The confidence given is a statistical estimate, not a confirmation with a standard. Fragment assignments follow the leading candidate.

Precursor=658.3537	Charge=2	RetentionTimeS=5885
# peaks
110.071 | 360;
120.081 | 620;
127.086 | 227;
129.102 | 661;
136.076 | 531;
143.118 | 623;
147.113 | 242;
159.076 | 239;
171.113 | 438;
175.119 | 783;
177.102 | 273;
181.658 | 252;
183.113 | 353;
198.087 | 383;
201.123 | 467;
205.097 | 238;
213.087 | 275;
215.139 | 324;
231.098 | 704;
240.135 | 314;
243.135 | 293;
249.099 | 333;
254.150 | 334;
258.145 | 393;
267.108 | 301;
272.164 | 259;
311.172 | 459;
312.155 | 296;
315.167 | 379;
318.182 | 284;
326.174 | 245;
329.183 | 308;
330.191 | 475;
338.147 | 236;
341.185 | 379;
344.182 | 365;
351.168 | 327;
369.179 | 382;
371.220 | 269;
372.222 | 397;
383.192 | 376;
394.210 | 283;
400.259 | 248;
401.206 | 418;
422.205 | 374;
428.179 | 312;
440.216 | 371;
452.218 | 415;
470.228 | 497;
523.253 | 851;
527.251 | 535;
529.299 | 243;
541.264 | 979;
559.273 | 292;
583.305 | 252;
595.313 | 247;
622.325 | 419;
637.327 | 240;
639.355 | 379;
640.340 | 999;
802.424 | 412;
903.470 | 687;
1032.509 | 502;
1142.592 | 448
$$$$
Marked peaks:
  175.119 y1 +R
  639.355 y5
  802.424 y6 +Y
  903.470 y7 +T
  1032.509 y8 +E
  171.113 b2 +GL
  622.325 y5-NH3
  143.118 a2
  344.182 int. LET
  110.071 imm(H)
  136.076 imm(Y)
Likeliest peptide: GLLETYHDVLR (confidence 0.99)
Molecular formula: C59H94N16O18
Matched intensity: 21%
Bond coverage: 6 of 10
Organism: Mycobacterium tuberculosis

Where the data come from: Taxonomy: Mycobacterium tuberculosis H37Rv. Proteins were proteolysed with trypsin. Mass spectrometer used: Orbitrap Eclipse.